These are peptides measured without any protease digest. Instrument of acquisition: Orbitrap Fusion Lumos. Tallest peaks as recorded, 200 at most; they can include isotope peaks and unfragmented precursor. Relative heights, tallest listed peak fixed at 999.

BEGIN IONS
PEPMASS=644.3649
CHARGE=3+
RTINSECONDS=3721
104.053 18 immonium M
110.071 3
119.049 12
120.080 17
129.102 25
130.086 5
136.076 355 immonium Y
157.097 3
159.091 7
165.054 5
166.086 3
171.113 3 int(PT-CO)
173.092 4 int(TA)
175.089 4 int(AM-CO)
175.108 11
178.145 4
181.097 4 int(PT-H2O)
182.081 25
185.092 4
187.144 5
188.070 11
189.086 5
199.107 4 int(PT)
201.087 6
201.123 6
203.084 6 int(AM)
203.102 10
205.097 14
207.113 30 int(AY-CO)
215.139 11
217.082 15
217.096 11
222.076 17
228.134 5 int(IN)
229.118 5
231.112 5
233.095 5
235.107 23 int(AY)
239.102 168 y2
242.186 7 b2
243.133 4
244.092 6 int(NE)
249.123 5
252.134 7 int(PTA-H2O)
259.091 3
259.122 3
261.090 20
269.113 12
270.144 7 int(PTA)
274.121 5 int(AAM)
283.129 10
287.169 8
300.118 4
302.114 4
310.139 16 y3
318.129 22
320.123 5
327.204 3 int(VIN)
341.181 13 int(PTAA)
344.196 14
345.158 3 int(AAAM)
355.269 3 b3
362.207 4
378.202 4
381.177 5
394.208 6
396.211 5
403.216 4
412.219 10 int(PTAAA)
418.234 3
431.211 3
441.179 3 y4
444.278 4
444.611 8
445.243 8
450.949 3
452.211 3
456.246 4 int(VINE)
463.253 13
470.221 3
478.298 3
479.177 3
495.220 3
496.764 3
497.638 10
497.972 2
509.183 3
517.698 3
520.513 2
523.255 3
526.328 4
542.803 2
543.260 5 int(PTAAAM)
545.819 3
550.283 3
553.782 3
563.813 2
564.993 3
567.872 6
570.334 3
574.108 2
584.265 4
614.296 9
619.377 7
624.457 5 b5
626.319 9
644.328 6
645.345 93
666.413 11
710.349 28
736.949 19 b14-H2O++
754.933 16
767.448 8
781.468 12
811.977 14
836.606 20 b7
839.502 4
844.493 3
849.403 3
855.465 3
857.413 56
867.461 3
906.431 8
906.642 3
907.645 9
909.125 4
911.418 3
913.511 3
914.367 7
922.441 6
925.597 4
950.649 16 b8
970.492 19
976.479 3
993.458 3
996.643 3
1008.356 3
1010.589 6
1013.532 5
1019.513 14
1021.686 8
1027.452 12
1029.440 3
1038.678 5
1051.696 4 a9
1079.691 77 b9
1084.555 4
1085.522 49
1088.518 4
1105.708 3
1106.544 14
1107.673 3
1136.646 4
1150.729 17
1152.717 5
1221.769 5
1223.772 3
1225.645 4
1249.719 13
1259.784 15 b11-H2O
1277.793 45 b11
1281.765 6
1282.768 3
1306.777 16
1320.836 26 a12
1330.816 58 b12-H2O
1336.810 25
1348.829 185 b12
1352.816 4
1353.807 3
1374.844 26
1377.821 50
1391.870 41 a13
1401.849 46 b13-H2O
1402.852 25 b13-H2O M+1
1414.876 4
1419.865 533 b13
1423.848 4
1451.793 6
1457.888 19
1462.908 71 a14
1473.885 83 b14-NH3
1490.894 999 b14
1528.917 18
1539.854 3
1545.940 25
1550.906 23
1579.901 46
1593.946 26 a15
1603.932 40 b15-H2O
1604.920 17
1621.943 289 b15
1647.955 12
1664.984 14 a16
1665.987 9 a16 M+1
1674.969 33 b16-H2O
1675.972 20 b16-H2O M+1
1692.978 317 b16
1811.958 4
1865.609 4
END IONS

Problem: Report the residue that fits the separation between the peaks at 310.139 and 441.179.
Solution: With a residue mass of 131.040, methionine (M) matches the gap of 131.040.

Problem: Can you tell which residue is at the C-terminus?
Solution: Glycine, symbol G.

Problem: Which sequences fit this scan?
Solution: LKILRVINEPTAAAMAYG
Probability: 99%
Another precursor seems to contribute: TTDLFGRDLSY (2+), giving y1 182.08, b2 203.10, y2 269.11, b3 318.13, b4 431.21, y6 710.35, y7 857.41, b8 906.43, y8 970.49, b9 1019.51, y9 1085.52, b10 1106.54